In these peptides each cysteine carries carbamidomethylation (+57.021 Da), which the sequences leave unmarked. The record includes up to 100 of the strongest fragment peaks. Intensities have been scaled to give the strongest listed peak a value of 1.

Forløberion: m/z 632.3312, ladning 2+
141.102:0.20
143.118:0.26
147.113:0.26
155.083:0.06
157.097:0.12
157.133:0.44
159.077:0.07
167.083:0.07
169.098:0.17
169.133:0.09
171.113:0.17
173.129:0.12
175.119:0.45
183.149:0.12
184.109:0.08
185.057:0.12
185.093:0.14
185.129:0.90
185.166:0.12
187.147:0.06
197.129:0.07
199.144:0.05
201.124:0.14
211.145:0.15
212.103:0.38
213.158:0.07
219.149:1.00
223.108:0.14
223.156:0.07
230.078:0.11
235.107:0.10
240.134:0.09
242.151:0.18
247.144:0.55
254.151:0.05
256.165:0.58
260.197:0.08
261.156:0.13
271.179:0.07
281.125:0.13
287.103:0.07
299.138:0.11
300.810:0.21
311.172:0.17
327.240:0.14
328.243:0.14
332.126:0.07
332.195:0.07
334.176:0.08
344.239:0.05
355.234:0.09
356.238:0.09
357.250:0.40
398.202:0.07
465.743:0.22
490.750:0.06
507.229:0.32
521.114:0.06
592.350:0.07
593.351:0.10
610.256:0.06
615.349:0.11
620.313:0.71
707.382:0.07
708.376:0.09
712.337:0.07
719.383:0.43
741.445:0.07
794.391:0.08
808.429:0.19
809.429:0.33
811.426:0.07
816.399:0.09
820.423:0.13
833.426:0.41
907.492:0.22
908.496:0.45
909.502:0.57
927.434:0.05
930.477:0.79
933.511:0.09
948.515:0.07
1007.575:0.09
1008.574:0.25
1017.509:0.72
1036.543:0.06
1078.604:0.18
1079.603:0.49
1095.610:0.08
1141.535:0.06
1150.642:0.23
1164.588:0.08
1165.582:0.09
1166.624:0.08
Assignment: VFSPNVLNW[Dioxidation]R - 90%
Modified residues: dioxidation on W9 | Matched intensity: 34% | Backbone bonds with an ion: 8 of 9 | Source protein: C-reactive protein (Crp, P48199) | Taxon: Rattus norvegicus | Neutral mass: 1262.648 Da
Assignments: {"a2": 219.149, "y7": 930.477, "y8": 1017.509, "y4": 620.313, "b2": 247.144, "y1": 175.119, "y5": 719.383, "y6": 833.426, "y3": 507.229, "y7^2": 465.743, "internal PNV": 311.172, "y9 M+1": 1165.582, "y6-17": 816.399, "b3": 334.176, "y9": 1164.588, "internal SPNV": 398.202}

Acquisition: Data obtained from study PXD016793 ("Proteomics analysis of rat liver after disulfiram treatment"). This sample is of Rattus norvegicus origin. Liver homogenized in sodium deoxycholate buffer, reduced/alkylated (TCEP, chloroacetamide), trypsin digested, SDB-RPS StageTip cleanup; nanoLC C18 120 min gradient, Q Exactive HF-X DDA top20 HCD positive mode; MaxQuant LFQ. Sample details: strain: Sprague-Dawley; material: liver; treatment: disulfiram; dose: 100 mg/kg body weight; medium: standard diet; time: 12 weeks. Digest: trypsin. MS2 fragmentation method: HCD.